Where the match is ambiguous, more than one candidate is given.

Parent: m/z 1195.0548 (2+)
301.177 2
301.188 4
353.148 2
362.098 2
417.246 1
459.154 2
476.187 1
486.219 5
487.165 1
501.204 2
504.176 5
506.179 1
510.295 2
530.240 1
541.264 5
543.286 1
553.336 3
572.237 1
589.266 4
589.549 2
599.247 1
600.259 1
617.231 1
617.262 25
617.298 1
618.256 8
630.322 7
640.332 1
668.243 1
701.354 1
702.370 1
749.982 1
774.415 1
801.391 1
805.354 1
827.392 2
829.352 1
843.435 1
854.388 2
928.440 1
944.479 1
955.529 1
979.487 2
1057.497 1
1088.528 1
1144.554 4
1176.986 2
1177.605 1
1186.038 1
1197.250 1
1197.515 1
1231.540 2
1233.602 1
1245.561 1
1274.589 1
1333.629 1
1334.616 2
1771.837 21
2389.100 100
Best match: ADMDALPITETSGAEWASQNPGK
Estimated confidence: 90%
Monoisotopic mass: 2388.0904 Da
Error: +2.0 ppm
Intensity explained: 63%
Backbone bonds with an ion: 10 of 22
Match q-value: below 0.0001
Measured neutral mass: 2388.095 Da
Ions assigned: 2389.100 -> precursor+, 617.262 -> b6+, 630.322 -> y6+, 504.176 -> b5+, 301.188 -> y3+, 589.266 -> a6+, 1144.554 -> y11+, 827.392 -> b8+, 701.354 -> y7+, 1186.038 -> precursor-H2O++, 599.247 -> b6-H2O+, 928.440 -> b9+, 1057.497 -> b10+, 1245.561 -> b12+, 543.286 -> y5+

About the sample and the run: Species of origin: Brucella abortus. Proteins were cut into peptides with trypsin. Note that the instrument was timsTOF Pro.